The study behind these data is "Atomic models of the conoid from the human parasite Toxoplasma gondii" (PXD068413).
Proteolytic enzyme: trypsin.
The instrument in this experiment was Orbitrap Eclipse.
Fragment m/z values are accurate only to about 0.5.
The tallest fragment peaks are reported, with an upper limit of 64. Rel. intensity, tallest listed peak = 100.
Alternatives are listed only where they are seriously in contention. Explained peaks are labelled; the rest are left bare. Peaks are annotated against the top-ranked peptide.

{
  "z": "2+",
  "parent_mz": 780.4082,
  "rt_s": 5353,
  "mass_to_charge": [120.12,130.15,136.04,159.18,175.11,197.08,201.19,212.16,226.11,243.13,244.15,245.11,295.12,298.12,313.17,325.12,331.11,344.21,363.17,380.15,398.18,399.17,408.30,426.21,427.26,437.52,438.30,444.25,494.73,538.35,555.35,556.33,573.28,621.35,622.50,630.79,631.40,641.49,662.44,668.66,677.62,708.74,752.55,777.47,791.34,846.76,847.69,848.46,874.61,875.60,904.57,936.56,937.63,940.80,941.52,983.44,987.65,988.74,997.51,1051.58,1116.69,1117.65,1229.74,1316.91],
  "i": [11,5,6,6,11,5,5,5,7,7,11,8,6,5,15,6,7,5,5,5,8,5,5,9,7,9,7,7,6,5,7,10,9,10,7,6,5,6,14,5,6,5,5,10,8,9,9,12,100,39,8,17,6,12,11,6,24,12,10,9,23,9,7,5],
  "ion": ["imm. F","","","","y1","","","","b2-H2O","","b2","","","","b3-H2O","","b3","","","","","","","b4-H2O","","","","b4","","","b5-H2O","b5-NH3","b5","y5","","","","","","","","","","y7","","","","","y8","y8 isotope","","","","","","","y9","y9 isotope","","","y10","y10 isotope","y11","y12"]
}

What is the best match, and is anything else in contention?
ENSLELPGVAIFDR
Confidence: almost certain

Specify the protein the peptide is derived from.
Transmembrane protein (TGME49_233220, S8F2E2), residues 1089 to 1102.

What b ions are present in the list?
b2, b3, b4 and b5.

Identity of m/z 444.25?
The annotation at m/z 444.25 is b4, which stands for the first 4 residues (ENSL), charge 1+.